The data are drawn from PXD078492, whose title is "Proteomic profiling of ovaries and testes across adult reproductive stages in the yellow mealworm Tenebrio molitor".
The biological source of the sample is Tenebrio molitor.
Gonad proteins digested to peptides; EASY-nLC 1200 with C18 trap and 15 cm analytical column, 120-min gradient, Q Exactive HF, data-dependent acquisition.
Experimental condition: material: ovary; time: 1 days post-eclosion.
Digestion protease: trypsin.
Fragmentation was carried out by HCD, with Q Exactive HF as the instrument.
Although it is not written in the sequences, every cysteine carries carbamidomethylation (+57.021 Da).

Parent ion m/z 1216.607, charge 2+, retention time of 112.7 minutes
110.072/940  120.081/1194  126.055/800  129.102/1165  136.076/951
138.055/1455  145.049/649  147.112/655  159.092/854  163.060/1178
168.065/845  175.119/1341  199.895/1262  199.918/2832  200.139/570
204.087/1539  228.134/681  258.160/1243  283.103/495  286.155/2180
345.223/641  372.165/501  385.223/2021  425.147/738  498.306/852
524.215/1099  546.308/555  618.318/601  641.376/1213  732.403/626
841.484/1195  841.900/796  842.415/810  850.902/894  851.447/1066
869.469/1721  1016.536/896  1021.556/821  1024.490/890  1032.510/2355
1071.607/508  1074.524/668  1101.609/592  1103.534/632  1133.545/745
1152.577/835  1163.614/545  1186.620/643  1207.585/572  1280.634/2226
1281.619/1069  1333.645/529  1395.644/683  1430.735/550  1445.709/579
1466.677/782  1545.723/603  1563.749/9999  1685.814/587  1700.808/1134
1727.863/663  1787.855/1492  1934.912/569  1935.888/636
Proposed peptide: WVVLFSHPADFTPVCTTELGR
Assignment confidence: almost certain, 99%
Mods: only the fixed ones
Calculated monoisotopic mass: 2431.1995 Da
Matched intensity: 58%
Cleavages seen: 13 of 20
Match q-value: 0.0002
From protein: 1-Cys peroxiredoxin (GEV33_013510, A0A8J6H714)
Residues: 31-51
Ion assignments: Imm-H (110.072); Imm-F (120.081); Imm-W (159.092); y1 (175.119); a2 (258.160); b2 (286.155); y3 (345.223); int FSH (372.165); b3 (385.223); b4 (498.306); b6 (732.403); y15-H2O^2 (841.900); y15^2 (850.902); b7-H2O (851.447); b7 (869.469); y18^2 (1024.490); y9 (1032.510); y10 (1133.545); b10 (1152.577); p-H2O^2 (1207.585); y11 (1280.634); b11-H2O (1281.619); y12 (1395.644); y13 (1466.677); y14-H2O (1545.723); y14 (1563.749); y15 (1700.808); y16 (1787.855); y17 (1934.912)